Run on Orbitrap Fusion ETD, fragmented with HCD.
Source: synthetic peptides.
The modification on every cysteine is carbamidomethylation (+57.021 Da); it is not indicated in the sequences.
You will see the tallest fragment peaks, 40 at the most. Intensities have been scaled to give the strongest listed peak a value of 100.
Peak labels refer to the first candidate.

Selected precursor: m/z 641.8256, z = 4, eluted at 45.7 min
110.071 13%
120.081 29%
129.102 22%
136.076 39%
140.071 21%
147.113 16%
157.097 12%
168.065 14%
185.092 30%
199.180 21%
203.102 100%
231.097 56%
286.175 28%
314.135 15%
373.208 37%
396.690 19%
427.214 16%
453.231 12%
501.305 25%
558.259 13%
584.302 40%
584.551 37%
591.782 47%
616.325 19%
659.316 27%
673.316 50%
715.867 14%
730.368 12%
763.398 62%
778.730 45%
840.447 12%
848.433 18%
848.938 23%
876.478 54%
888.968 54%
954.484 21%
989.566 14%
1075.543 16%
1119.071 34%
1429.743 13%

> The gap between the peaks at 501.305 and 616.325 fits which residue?
Subtraction gives 115.020, which matches the residue mass of aspartate (D) (115.027).

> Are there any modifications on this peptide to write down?
No, nothing to report.

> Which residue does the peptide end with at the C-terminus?
K, that is, lysine.

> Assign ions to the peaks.
y1 = 147.113; y3 = 373.208; y4 = 501.305; y5 = 616.325; y6 = 763.398; y7 = 876.478; y8 = 989.566; y11 = 1429.743; y13 2+ = 840.447; y14 2+ = 888.968; y15 2+ = 954.484; y17 2+ = 1075.543; y18 2+ = 1119.071; y19 3+ = 778.730; y19 4+ = 584.302; b2 = 231.097; y1-H2O = 129.102; a2 = 203.102; int. PS-CO = 157.097; int. PS = 185.092; int. EPS = 314.135; int. PSEI = 427.214; int. PSEIM = 558.259; H immonium = 110.071; F immonium = 120.081; Y immonium = 136.076; y19 4+ M+1 = 584.551

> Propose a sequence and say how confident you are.
TEPSEIMPHIYNYLIFDKPEK
Reliability: 99%